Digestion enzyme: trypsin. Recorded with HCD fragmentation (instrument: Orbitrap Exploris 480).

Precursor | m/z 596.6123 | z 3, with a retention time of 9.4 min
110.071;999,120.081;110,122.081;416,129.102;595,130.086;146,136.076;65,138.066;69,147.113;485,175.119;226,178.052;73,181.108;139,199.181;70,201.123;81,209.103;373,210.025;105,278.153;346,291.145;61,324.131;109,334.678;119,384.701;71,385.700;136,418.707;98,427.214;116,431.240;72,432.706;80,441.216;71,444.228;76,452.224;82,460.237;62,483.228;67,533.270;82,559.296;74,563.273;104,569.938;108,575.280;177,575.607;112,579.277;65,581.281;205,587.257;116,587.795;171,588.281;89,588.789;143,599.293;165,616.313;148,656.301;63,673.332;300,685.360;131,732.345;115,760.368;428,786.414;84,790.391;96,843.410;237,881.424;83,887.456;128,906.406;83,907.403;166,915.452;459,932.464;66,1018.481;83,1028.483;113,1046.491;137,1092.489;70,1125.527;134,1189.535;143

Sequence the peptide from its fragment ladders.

Precursor m/z = 596.6123, charge = 3+, neutral mass = 1786.815 Da.

The y series is read from the C-terminus and starts from water plus a proton (19.018):
y1 175.119: +156.101 = R
y3 431.240: +256.121 = a mass that would fit Q + Q
y4 559.296: +128.056 = Q
y5 616.313: +57.017 = G
y6 673.332: +57.019 = G
y7 760.368: +87.036 = S
y8 907.403: +147.035 = M(+15.99)
y10 1092.489: +185.086 = maybe A + N, or G + Q; order not shown
y11 1189.535: +97.046 = P
Last y ion to MH+: 598.29 = a gap (residues unknown)

b ions, from the N-terminus, starting at a proton (1.007):
b2 209.103: +208.096 = maybe A + H; order not shown
b3 324.131: +115.028 = D
b4 452.224: +128.093 = K
b5 599.293: +147.069 = F
b? 881.424: +282.131 = a gap (residues unknown)

What the steps support is <gap 208.096>DKFP<gap 185.086>M[Oxidation]SGGQ<gap 256.121>R; they leave the rest open.

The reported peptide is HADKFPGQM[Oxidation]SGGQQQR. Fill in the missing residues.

208.096 Da is HA, whose residues add up to 208.096.
185.086 Da is GQ, whose residues add up to 185.080.
256.121 Da is QQ, whose residues add up to 256.117.
Peptide mass: 1786.817 Da (calculated).

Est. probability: 99%
Peak identities: Imm-H at 110.071; Imm-F at 120.081; y1 at 175.119; a2 at 181.108; b2 at 209.103; b5-H2O++ at 291.145; b3 at 324.131; y3 at 431.240; b8-NH3++ at 432.706; b8++ at 441.216; b4 at 452.224; y4 at 559.296; parent-CH4SO+++ at 575.280; b5-H2O at 581.281; b5 at 599.293; y5 at 616.313; y6 at 673.332; y7 at 760.368; y8-CH4SO at 843.410; b8 at 881.424; y8 at 907.403; y10-CH4SO at 1028.483; y10 at 1092.489; y11 at 1189.535